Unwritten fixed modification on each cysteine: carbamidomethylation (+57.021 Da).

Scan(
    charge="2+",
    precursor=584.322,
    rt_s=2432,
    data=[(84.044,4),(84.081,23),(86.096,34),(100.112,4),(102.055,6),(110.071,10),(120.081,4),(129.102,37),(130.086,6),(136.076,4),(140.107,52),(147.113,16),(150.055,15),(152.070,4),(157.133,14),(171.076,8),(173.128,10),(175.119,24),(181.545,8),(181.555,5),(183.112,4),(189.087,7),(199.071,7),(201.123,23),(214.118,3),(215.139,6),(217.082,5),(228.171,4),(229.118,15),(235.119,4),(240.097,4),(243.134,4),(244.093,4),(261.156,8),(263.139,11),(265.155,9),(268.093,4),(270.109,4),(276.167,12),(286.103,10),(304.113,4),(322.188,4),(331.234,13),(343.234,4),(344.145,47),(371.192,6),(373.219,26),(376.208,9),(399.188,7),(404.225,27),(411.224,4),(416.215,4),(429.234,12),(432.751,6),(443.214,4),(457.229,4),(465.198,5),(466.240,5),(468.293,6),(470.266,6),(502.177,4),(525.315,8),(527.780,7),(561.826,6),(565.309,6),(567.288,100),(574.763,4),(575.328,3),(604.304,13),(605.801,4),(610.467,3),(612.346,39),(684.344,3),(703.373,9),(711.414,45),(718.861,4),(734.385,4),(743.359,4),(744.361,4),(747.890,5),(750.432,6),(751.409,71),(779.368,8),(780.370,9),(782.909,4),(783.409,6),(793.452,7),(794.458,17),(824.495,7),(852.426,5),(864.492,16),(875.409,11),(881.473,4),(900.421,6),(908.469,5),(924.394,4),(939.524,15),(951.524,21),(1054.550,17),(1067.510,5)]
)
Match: IDDIVSGHK[Propionyl]K
Probability: 90%
PTMs: propionylation on K9 | Matched intensity: 35% | Bonds covered: 9 of 9 | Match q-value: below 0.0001 | Species: Homo sapiens
Labelled peaks: b3 = 344.145, y6 = 711.414, y5 = 612.346, y1-H2O = 129.102, imm. L/I = 86.096, imm. K-NH3 = 84.081, a2 = 201.123, y9 = 1054.550, y1 = 147.113, b2 = 229.118, y8 = 939.524, y2 = 331.234, a4 = 429.234, imm. H = 110.071, y4 = 525.315, y9++ = 527.780, y7 = 824.495, y1-NH3 = 130.086, y3 = 468.293, y8++ = 470.266, internal SGHK[Propionyl] = 466.240, internal DDIV = 443.214, b4 = 457.229

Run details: Organisms in this study: Escherichia coli and Homo sapiens. Conditions of this sample: strain: A549; material: cells; treatment: no fixation; dose: 1 mM labeling reagent; time: 30 min labeling; medium: Ham's F-12K with 10% FBS. The proteins underwent trypsin digestion. The instrument in this experiment was Orbitrap Eclipse; ions were fragmented by HCD.